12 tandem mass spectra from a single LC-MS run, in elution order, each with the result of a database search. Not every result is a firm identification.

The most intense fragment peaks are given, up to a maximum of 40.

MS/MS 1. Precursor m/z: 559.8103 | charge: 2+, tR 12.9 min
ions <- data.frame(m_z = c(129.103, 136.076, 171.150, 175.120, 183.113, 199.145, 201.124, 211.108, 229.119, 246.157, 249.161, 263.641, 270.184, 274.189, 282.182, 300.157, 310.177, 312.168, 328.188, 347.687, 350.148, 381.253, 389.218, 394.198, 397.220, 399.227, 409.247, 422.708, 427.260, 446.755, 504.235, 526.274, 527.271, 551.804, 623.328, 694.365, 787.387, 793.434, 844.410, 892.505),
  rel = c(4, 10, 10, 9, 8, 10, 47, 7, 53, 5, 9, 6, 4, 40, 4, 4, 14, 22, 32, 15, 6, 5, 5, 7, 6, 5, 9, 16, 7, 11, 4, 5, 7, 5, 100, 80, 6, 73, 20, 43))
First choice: K(+42.01)DLPDVVYK
Estimated probability: 0.45
Runners-up: none
Precursor neutral mass: 1117.606 Da
Ions assigned: 310.177 [y2], 136.076 [imm(Y)], 409.247 [y3], 399.227 [b3], 129.103 [y1-H2O]

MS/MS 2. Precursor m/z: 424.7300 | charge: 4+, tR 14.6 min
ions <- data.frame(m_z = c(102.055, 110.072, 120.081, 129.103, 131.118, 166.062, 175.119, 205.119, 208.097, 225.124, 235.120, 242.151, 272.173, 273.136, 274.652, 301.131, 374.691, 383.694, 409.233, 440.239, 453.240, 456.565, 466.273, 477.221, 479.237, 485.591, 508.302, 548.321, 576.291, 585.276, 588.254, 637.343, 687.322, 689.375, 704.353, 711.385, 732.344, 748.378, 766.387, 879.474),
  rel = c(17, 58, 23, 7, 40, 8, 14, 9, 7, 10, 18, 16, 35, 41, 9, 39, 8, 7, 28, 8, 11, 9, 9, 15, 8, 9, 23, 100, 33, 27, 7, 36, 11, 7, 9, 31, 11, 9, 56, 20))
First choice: no confident match
Precursor neutral mass: 1694.891 Da

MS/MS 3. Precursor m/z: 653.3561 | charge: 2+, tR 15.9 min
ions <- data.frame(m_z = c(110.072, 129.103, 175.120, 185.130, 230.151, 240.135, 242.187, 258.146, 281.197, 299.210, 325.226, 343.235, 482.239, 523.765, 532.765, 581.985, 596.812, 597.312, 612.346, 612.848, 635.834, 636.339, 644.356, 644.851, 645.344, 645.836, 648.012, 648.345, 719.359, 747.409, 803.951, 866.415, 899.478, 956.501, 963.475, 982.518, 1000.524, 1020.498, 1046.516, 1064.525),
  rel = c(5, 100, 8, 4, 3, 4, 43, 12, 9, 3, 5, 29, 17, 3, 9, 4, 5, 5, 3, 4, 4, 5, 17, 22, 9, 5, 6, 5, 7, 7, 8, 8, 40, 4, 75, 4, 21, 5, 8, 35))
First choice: no reliable match
Precursor neutral mass: 1304.698 Da

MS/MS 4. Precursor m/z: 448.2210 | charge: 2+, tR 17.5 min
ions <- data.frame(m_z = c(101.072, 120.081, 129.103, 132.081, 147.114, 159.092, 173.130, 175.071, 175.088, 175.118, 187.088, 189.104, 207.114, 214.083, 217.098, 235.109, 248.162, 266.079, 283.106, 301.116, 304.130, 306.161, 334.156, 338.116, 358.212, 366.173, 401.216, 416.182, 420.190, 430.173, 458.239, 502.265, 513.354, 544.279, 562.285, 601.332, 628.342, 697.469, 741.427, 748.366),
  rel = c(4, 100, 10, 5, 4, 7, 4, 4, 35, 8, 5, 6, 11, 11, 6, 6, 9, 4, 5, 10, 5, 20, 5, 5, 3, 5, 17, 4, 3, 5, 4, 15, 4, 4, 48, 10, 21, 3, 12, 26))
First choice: FWDAQTK
Estimated probability: 0.50
Runners-up: none
Precursor neutral mass: 894.427 Da
Ions assigned: 120.081 [imm(F)], 562.285 [y5], 748.366 [y6], 306.161 [a2], 129.103 [y1-H2O], 248.162 [y2], 159.092 [imm(W)], 366.173 [y6-NH3 2+], 334.156 [b2], 101.072 [imm(Q)], 147.114 [y1], 544.279 [y5-H2O], 416.182 [internal-DAQT], 358.212 [y3-H2O]
Further peaks fit a co-eluting peptide: TQRLEIVTPER, 3+, precursor 447.92. Ions: 175.118 [y1], 401.216 [y3], 502.265 [y4], 601.332 [y5], 628.342 [b5], 741.427 [b6]

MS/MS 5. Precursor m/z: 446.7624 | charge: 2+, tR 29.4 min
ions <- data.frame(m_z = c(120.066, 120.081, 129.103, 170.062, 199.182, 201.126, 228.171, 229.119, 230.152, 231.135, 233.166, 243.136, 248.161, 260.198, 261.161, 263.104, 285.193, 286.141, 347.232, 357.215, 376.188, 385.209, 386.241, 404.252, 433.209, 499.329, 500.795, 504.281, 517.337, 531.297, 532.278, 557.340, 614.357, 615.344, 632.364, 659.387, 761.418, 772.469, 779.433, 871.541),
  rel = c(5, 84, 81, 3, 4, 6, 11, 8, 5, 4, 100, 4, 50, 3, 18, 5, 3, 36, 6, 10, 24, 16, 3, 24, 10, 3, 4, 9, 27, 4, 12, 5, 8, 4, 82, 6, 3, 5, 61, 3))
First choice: FLGDLVTK
Estimated probability: 0.45
Runners-up: FLDGLVTK, probability 0.20
Precursor neutral mass: 891.510 Da
Ions assigned (top candidate): 233.166 [a2], 120.081 [imm(F)], 632.364 [y6], 129.103 [y1-H2O], 248.161 [y2], 286.141 [internal-LGD], 261.161 [b2], 385.209 [internal-GDLV], 433.209 [b4], 614.357 [y6-H2O], 229.119 [internal-DL], 347.232 [y3], 201.126 [internal-VT], 230.152 [y2-H2O], 231.135 [y2-NH3]

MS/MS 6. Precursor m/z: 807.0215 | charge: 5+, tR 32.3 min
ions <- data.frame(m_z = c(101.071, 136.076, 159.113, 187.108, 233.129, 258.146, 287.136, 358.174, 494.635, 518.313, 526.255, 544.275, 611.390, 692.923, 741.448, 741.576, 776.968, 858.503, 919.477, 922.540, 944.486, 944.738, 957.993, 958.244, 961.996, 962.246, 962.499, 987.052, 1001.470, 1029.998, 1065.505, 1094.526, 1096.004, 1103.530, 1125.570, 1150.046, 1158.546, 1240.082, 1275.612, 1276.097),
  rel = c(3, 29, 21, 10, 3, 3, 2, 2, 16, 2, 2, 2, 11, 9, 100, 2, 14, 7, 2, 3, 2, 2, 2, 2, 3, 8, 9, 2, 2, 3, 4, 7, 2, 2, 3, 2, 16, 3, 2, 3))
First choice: SVATNALGEDYM(+15.99)KTHPDVLEQYAPYGLTK(+42.01)PIPANLR
Estimated probability: 0.85
Runners-up: none
Bonds covered: 8 of 35
Precursor neutral mass: 4030.071 Da
Ions assigned: 136.076 [imm(Y)], 159.113 [a2], 1158.546 [b21 2+], 187.108 [b2], 1094.526 [b20 2+], 1029.998 [b19 2+], 101.071 [imm(Q)], 1240.082 [b22 2+], 258.146 [b3], 1125.570 [y29 3+], 358.174 [internal-ATNA], 1150.046 [b21-NH3 2+], 287.136 [internal-ATN], 544.275 [b6]

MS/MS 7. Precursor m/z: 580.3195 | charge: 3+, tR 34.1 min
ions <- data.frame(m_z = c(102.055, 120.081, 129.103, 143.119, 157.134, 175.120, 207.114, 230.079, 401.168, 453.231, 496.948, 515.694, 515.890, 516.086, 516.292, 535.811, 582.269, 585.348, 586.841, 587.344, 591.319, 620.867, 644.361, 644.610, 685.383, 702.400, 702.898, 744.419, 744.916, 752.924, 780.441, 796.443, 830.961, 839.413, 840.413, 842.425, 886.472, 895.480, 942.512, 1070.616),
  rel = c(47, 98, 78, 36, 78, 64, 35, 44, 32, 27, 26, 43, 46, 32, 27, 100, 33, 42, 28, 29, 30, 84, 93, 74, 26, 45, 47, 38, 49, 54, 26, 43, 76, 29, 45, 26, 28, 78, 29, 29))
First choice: FSTYAVPMIVGEIRR
Estimated probability: 0.99
Runners-up: none
Bonds covered: 7 of 14
Precursor neutral mass: 1737.937 Da
Ions assigned: 535.811 [y9 2+], 120.081 [imm(F)], 620.867 [y11 2+], 175.120 [y1], 752.924 [y13 2+], 102.055 [imm(E)], 702.898 [y12 2+ M+1], 702.400 [y12 2+], 796.443 [y14 2+], 585.348 [y10 2+], 207.114 [a2], 1070.616 [y9]

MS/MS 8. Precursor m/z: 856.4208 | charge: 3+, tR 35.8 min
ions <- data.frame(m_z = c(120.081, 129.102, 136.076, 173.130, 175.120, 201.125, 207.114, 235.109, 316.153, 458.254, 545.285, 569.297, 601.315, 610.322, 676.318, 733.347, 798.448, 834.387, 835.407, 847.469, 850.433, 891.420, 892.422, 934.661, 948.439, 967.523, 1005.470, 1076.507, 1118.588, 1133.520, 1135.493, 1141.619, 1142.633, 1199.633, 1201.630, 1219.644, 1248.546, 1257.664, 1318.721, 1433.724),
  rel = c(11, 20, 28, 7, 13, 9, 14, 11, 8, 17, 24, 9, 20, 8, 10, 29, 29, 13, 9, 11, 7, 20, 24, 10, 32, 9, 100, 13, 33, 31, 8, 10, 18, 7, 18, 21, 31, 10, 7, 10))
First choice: unassigned
Precursor neutral mass: 2566.241 Da

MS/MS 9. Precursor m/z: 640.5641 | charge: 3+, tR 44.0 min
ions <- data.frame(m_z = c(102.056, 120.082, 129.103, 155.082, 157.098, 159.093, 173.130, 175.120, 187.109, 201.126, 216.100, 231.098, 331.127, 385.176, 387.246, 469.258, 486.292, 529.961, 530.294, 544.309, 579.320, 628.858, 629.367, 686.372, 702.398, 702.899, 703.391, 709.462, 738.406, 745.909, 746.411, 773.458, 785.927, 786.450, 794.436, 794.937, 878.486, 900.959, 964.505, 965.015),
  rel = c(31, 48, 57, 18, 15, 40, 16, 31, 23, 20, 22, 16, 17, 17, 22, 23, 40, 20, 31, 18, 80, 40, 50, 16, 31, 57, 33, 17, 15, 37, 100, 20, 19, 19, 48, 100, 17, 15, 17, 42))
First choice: unknown
Precursor neutral mass: 1918.670 Da

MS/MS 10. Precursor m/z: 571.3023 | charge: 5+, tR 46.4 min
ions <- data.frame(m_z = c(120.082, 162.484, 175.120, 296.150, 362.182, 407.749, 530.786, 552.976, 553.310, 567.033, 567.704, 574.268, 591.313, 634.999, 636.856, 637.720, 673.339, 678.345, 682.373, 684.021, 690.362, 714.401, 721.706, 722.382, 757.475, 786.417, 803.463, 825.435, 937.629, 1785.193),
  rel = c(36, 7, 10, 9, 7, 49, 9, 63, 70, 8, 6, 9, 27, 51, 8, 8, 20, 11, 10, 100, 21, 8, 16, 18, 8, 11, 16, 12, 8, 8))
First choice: QIHPDVIFMDVRMPLMDGLEALRR
Estimated probability: 0.90
Runners-up: none
Bonds covered: 11 of 23
Precursor neutral mass: 2851.475 Da
Ions assigned: 684.021 [y17 3+], 553.310 [y14 3+ M+1], 552.976 [y14 3+], 634.999 [y16 3+], 407.749 [y7 2+], 120.082 [imm(F)], 591.313 [y15 3+], 690.362 [b6], 673.339 [b6-NH3], 825.435 [y21 3+], 786.417 [b7-NH3], 175.120 [y1], 530.786 [y9 2+], 574.268 [b5-NH3], 296.150 [b5 2+], 757.475 [y6], 362.182 [b3-NH3], 567.704 [prec-H2O 5+]

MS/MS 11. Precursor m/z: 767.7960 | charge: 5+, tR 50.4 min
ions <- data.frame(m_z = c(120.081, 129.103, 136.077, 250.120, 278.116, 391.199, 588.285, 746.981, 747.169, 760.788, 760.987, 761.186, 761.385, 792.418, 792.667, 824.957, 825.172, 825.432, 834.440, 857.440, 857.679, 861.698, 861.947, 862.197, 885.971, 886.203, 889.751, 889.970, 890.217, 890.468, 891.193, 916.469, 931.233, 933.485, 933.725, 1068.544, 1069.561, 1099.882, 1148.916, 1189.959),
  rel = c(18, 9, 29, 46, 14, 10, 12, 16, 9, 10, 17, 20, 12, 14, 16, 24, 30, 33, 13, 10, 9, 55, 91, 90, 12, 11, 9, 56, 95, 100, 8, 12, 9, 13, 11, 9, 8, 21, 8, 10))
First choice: unidentified
Precursor neutral mass: 3833.944 Da

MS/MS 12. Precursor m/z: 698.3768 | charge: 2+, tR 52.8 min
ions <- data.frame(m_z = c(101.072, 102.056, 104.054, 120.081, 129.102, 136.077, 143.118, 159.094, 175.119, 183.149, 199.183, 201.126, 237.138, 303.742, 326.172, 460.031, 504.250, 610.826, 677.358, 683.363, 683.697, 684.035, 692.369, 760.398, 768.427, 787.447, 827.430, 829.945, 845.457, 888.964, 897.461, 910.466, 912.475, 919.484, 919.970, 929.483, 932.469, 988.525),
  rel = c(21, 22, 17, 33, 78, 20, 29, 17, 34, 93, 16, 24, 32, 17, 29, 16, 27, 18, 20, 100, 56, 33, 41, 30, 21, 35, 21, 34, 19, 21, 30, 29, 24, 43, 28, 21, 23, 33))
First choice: not identified
Precursor neutral mass: 1394.739 Da

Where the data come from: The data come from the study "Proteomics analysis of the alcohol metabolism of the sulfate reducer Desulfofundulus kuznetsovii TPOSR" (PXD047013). In terms of species, the sample is from Desulfofundulus sp. TPOSR. Sample conditions: strain: TPOSR (DSM 110707); genome: GCF_011393055.1; material: cells; treatment: lactate (20 mM) as electron donor; time: mid-exponential phase. Proteolytic enzyme: trypsin. Recorded with HCD fragmentation (instrument: Orbitrap Exploris 480).